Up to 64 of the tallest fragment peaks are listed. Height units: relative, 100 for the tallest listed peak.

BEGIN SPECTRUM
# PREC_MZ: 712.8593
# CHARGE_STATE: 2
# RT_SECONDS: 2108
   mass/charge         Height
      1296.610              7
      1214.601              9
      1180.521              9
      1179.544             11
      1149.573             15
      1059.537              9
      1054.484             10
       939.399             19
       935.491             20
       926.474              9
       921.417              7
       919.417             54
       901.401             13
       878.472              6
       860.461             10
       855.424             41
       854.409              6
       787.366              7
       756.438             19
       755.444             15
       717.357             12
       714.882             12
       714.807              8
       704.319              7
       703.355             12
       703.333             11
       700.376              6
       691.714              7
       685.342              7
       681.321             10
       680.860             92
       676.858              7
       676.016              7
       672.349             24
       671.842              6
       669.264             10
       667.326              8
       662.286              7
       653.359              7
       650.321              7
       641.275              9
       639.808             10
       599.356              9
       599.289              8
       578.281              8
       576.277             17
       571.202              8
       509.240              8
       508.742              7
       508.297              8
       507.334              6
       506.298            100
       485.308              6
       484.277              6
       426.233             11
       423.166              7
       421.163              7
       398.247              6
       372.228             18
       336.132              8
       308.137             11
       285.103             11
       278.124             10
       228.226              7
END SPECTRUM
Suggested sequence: KM[Oxidation]DVGGLSDPYVK, probability 99%
Mods: oxidation on M2 | Order taken from the database: D3-V4, G6-L7, S8-D9
Fragment matches: {"y4": 506.298, "y8": 878.472, "y9": 935.491, "y11": 1149.573, "y12": 1296.610, "b7": 717.357, "b9": 919.417, "b10^2": 508.742, "b11": 1179.544, "b12^2": 639.808, "y8-H2O": 860.461, "b4-CH4SO": 426.233, "b7-CH4SO": 653.359, "b8-NH3": 787.366, "b9-CH4SO": 855.424, "b9-H2O": 901.401, "b12-CH4SO": 1214.601, "p-CH4SO^2": 680.860, "b10^2 iso1": 509.240}

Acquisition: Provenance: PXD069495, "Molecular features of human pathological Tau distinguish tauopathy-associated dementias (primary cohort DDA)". The material is from Homo sapiens. The sample: material: cerebral cortex; clinical group: chronic traumatic encephalopathy; extract: sarkosyl-insoluble fraction. The protein sample was treated with trypsin for digestion. MS used: timsTOF Pro.